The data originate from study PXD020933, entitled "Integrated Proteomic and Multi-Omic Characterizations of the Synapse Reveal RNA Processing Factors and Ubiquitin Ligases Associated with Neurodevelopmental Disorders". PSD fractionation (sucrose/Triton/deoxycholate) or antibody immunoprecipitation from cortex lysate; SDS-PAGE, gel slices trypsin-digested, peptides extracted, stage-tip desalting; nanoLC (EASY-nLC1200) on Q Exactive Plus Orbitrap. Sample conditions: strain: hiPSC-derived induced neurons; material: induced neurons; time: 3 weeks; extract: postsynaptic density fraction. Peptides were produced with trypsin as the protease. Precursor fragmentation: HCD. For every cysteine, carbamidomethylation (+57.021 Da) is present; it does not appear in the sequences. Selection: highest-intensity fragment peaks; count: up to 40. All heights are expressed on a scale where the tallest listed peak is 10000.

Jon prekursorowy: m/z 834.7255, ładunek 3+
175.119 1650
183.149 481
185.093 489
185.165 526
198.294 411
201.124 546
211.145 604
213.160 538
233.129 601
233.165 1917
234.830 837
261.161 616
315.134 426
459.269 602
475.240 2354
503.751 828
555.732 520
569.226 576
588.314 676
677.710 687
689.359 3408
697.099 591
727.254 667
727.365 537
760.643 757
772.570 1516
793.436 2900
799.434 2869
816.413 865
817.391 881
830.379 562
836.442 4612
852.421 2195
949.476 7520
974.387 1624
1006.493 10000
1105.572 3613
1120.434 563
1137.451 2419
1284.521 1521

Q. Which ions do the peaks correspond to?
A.
- y1, 175.119
- int LV-CO, 185.165
- b2, 201.124
- int LV, 213.160
- int FL-CO, 233.165
- int FL, 261.161
- y4, 459.269
- y8^2, 475.240
- y9^2, 503.751
- y5, 588.314
- y6, 689.359
- y7, 852.421
- y8, 949.476
- b9, 974.387
- y9, 1006.493
- y10, 1105.572
- b10-NH3, 1120.434
- b10, 1137.451
- b11, 1284.521

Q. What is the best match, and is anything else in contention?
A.
- VTGDEWGDNYFLVGPYTEQGVR | 99%